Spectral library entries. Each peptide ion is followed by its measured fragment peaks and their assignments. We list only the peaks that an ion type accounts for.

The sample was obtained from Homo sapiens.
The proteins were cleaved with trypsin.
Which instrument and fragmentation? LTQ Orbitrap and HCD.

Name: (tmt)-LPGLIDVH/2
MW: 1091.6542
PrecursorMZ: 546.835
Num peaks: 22
110.0713 580 imm H
143.1183 10 int. GL-CO
155.0816 74 int. PG
156.0769 999 y1
171.1129 13 int. GL
229.1187 22 int. ID
230.1705 526 intact tag
237.1350 46 y2-H2O
255.1455 127 y2
268.1659 89 int. PGL
315.2597 204 a1
343.2546 362 b1
370.1734 20 y3
381.2490 31 int. PGLI
440.3077 13 b2
496.2777 123 int. PGLID
497.3284 164 b3
582.4185 88 a4
610.4130 231 b4
723.4973 35 b5
750.4166 14 y7
838.5241 236 b6
Confidence: secure

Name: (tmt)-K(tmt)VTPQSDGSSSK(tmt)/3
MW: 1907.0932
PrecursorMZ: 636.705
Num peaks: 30
198.1238 54 int. PQ-CO
226.1187 114 int. PQ
230.1703 999 intact tag
294.2177 286 b1++
335.2421 59 b2-NH3++
343.7520 296 b2++
376.2761 342 y1
385.2703 91 b3-H2O++
394.2759 690 b3++
428.1783 47 int. PQSD
463.3084 266 y2
506.8319 289 b5++
550.3416 321 y3
559.4343 64 a1
587.4299 307 b1
607.8611 269 b7++
631.0338 90 precursor-NH3+++
658.5028 66 a2
679.8866 58 b9++
686.4971 191 b2
694.3939 543 y5
759.5497 70 a3
787.5444 232 b3
809.4203 202 y6
896.4523 356 y7
1007.4858 87 y8-NH3
1024.5125 73 y8
1121.5643 329 y9
1214.7119 53 b7
1222.6082 67 y10
Confidence: secure

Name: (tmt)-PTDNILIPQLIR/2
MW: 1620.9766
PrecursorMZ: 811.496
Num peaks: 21
158.0925 52 y1-NH3
175.1190 338 y1
230.1705 999 intact tag
339.2029 196 int. IPQ
400.2765 54 a2
452.2867 56 int. LIPQ
515.3023 90 a3
543.2982 250 b3
609.3731 129 y5-NH3
626.3995 232 y5
657.3420 224 b4
739.4860 64 y6
742.4293 88 a5
770.4249 284 b5
802.9860 47 precursor-NH3++
852.5673 92 y7
883.5092 382 b6
965.6555 54 y8
996.5943 199 b7
1079.6940 306 y9
1194.7242 63 y10
Confidence: secure

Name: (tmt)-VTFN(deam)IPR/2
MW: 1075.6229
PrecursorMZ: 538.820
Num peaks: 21
112.0870 112 imm R-NH3
120.0809 261 imm F
158.0924 117 y1-NH3
175.1191 576 y1
211.1447 28 int. IP
230.1705 449 intact tag
255.1454 445 y2-NH3
263.1035 32 int. FN(deam)
272.1721 226 y2
368.2298 59 y3-NH3
376.1880 32 int. FN(deam)I
385.2563 635 y3
402.2926 80 a2
430.2869 263 b2
549.3594 35 a3
577.3565 141 b3
647.3535 65 y5
674.3716 26 b4-H2O
692.3824 999 b4
777.4708 41 a5
805.4693 65 b5
Confidence: probable